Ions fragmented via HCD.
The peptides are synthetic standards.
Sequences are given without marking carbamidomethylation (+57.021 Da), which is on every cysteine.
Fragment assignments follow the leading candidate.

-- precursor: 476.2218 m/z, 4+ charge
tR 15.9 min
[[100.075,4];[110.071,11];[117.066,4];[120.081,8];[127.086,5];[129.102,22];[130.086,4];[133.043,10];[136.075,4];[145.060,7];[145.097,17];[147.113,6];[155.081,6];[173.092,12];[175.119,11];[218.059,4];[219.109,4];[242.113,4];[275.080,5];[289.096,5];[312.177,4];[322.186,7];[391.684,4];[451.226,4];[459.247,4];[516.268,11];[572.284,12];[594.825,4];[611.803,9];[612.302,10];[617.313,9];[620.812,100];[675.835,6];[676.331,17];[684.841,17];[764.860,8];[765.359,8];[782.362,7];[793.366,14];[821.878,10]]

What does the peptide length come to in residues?
The peptide has 18 residues.

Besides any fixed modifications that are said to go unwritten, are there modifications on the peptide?
No.

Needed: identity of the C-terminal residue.
Arginine (R)

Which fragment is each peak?
110.071,imm H
117.066,int SG-CO
120.081,imm F
133.043,imm C(cam)
145.060,int SG
145.097,a2+
155.081,b2-H2O+
173.092,b2+
175.119,y1+
218.059,int GC
242.113,b3-H2O+
275.080,int GGC
289.096,int CQ
312.177,y2+
459.247,y3+
516.268,y4+
572.284,y10++
611.803,y11-H2O++
612.302,y11-NH3++
617.313,y5+
620.812,y11++
675.835,y12-H2O++
676.331,y12-NH3++
684.841,y12++
764.860,y13++
765.359,y13++ isotope
793.366,y14++
821.878,y15++

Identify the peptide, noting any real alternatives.
ATSGGCQPPRDSATGFHR, probability 0.99

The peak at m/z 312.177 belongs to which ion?
m/z 312.177 is due to y2+, that is, the last 2 residues (HR), charge 1+.

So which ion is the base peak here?
m/z 620.812 is labelled y11++, which refers to the last 11 residues (PPRDSATGFHR), charge 2+.

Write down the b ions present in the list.
b2.

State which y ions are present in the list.
y1, y2, y3, y4, y5, y10, y11, y12, y13, y14 and y15.